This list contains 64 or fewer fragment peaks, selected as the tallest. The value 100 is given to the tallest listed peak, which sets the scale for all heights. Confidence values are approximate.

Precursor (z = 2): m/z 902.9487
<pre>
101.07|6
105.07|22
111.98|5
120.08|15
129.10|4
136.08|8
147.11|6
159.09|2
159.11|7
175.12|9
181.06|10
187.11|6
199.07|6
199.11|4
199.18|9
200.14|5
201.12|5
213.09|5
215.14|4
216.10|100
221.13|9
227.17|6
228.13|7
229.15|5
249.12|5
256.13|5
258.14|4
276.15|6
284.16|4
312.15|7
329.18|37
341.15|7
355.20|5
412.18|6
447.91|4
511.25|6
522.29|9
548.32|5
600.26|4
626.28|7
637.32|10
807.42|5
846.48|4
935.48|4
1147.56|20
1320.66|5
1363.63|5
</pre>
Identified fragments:
ion	m/z
y1 +K	147.11
y2 +E	276.15
y4 +FV	522.29
y5 +D	637.32
y7 +AV	807.42
y8 +Q	935.48
y10 +PD	1147.56
y12 +TD	1363.63
b2 +SQ	216.10
b3 +L	329.18
y1-H2O	129.10
y2-H2O	258.14
b2-NH3	199.07
b3-NH3	312.15
LL-CO internal	199.18
DP internal	213.09
LT internal	215.14
LL internal	227.17
PDQ internal	341.15
PDQA internal	412.18
PDQAV internal	511.25
PDQAVD internal	626.28
imm. Q	101.07
imm. F	120.08
Peptide call: SQLLTDPDQAVDFVEK
Certainty: 0.99
Not ruled out: n/a
Modifications: none; Molecular formula: C79H125N19O29; Theoretical neutral mass: 1803.8891 Da; Error: -3.4 ppm; Share of listed intensity explained: 67%; Source protein: Fructose-1,6-bisphosphate aldolase (cbbA, Q8VW88); Protein's organism: Synechococcus elongatus; Observed mass: 1803.883 Da; Order not shown by the fragments: S1-Q2, T5-D6, P7-D8, A10-V11, F13-V14

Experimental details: Sample species: Synechococcus elongatus PCC 7942 = FACHB-805. The study examines how thylakoid membranes and photosynthetic complexes are formed in the cyanobacterium Synechococcus elongatus PCC 7942. Thylakoid biogenesis was modulated by light: cultures were grown 14 days under growth light or high light, then the high-light culture was moved to low light for 5 days. Thylakoid membrane proteomes were compared across these stages by label-free quantification. Protease: trypsin. Instrument for these spectra: Q Exactive.